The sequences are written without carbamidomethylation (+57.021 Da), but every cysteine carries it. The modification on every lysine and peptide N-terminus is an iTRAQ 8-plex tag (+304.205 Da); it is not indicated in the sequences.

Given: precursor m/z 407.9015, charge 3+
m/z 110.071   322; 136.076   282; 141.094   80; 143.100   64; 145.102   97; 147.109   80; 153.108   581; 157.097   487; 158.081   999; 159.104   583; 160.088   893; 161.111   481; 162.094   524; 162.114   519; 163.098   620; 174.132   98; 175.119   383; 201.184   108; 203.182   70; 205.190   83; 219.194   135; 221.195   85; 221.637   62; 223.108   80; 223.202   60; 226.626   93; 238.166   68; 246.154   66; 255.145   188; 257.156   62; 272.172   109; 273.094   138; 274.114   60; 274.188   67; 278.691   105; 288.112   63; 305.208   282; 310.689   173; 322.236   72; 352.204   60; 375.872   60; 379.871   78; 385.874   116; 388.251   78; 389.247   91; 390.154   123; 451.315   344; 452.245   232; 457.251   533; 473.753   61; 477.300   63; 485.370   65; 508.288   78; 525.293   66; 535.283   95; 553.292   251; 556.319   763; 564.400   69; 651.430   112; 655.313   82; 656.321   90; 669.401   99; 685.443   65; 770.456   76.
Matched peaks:
y5 556.319
y4 457.251
y1 175.119
b2 553.292
b1 452.245
y2-NH3 255.145
y2 272.172
y6 669.401
b2-H2O 535.283
y7 770.456
a2 525.293
Peptide: M(ox)TLVANPR 99%
Share of listed intensity explained: 21% | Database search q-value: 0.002

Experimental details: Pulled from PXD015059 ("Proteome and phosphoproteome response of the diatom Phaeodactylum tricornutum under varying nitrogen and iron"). This sample is of Phaeodactylum tricornutum origin. The diatom Phaeodactylum tricornutum was grown under varying iron levels over a diel cycle, or under short-term nitrogen changes with different nitrogen sources. The proteome and phosphoproteome were profiled with iTRAQ labelling to find phosphorylation changes tied to nutrient status. Sample details: material: cells. Peptides were produced with trypsin as the protease. MS/MS acquired on LTQ Orbitrap Velos.